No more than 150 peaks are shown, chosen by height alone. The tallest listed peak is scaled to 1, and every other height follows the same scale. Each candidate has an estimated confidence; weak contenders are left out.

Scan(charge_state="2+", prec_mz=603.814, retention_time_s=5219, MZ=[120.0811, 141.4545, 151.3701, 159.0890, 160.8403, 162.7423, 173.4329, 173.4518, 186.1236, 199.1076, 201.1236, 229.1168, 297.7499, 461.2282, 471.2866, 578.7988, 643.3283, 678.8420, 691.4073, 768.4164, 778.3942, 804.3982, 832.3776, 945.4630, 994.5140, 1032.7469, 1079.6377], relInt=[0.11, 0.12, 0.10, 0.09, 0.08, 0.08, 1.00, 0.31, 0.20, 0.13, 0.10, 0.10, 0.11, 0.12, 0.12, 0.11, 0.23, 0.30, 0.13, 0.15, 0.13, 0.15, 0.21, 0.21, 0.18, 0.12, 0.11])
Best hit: VESLFC[+57.0215]PQVK
Confidence in the match: 0.90
Modified residues: carbamidomethylation on C6 | Formula: C54H87N13O16S | Share of listed intensity explained: 12% | Backbone bonds with an ion: 3 of 9 | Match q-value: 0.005 | Organism: Mus musculus | Observed mass: 1205.613 Da
Fragment annotation: y4 at 471.2866 | y6 at 778.3942 | b2 at 229.1168 | a2 at 201.1236 | imm(F) at 120.0811

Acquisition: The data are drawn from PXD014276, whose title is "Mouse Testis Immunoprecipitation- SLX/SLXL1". Sample: Mus musculus. Sample details: material: testis lysate; treatment: SLX/SLXL1 antibody immunoprecipitation. The proteins had been digested by trypsin. The fragmentation method was HCD.